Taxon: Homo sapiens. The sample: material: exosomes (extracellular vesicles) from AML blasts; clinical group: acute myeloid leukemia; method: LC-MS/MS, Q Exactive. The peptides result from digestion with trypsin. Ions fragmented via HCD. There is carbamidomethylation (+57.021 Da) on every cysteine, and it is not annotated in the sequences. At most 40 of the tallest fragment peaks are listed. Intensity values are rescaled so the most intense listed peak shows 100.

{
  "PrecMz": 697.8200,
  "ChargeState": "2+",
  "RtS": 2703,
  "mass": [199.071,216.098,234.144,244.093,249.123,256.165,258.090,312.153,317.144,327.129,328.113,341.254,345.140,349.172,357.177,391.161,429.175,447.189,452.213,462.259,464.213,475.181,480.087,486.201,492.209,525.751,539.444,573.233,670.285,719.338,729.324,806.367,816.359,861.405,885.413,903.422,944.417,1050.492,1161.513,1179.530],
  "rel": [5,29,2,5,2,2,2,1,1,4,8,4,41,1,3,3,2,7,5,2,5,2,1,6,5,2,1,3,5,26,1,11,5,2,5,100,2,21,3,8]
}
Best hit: TNEFPSPCLDSK
Probability: 99%
Chemical formula: C59H91N15O22S; Calculated mass: 1393.6184 Da; Intensity explained: 91%; Source protein: Allergin-1 (MILR1, Q7Z6M3); Residues: 31-42; Taxon: Homo sapiens
Interpreted peaks:
  234.144 y2 +SK
  349.172 y3 +D
  462.259 y4 +L
  719.338 y6 +PC
  806.367 y7 +S
  903.422 y8 +P
  452.213 y8++
  1050.492 y9 +F
  525.751 y9++
  1179.530 y10 +E
  216.098 b2 +TN
  345.140 b3 +E
  492.209 b4 +F
  885.413 y8-H2O
  1161.513 y10-H2O
  199.071 b2-NH3
  327.129 b3-H2O
  328.113 b3-NH3
  475.181 b4-NH3
  317.144 a3
  464.213 a4
  244.093 internal-NE
  258.090 internal-PC
  391.161 internal-NEF
  486.201 internal-PCLD
  573.233 internal-PCLDS
  670.285 internal-PSPCLD